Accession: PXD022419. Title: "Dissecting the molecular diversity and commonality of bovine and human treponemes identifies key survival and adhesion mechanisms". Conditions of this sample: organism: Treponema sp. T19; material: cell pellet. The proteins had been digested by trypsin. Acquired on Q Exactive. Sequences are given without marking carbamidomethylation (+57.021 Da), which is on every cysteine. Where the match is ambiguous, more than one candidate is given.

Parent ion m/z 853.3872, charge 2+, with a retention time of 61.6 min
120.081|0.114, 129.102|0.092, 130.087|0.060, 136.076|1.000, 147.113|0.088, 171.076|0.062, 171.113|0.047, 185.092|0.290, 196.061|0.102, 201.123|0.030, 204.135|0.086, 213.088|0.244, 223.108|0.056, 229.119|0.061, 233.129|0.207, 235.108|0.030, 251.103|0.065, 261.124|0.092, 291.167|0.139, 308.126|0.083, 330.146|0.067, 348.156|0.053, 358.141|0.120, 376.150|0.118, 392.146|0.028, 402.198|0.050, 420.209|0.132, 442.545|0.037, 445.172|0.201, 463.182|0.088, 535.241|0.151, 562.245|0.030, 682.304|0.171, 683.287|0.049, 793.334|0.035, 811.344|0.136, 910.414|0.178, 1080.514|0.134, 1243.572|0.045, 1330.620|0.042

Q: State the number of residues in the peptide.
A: The peptide is 15 residues long.

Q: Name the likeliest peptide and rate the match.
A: DPYSYGIVEFDESGK (prob. 99%)

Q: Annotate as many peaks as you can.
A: 147.113 y1; 204.135 y2; 291.167 y3; 420.209 y4; 535.241 y5; 682.304 y6; 811.344 y7; 910.414 y8; 1080.514 y10; 1243.572 y11; 1330.620 y12; 213.088 b2; 376.150 b3; 463.182 b4; 129.102 y1-H2O; 130.087 y1-NH3; 402.198 y4-H2O; 793.334 y7-H2O; 358.141 b3-H2O; 445.172 b4-H2O; 185.092 a2; 348.156 a3; 171.113 int. GI; 201.123 int. VE-CO; 223.108 int. YS-CO; 229.119 int. VE; 233.129 int. PY-CO; 251.103 int. YS; 261.124 int. PY; 308.126 int. SYG; 392.146 int. EFD; 120.081 immonium F; 136.076 immonium Y

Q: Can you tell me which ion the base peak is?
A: m/z 136.076 = immonium Y; the immonium ion of tyrosine.

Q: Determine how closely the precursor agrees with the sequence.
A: From the calculated m/z, 853.3832, an error of +4.7 ppm follows.

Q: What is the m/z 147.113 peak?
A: At m/z 147.113: y1, corresponding to the last residue (K), charge 1+.

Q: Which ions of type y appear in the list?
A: y1, y2, y3, y4, y5, y6, y7, y8, y10, y11 and y12.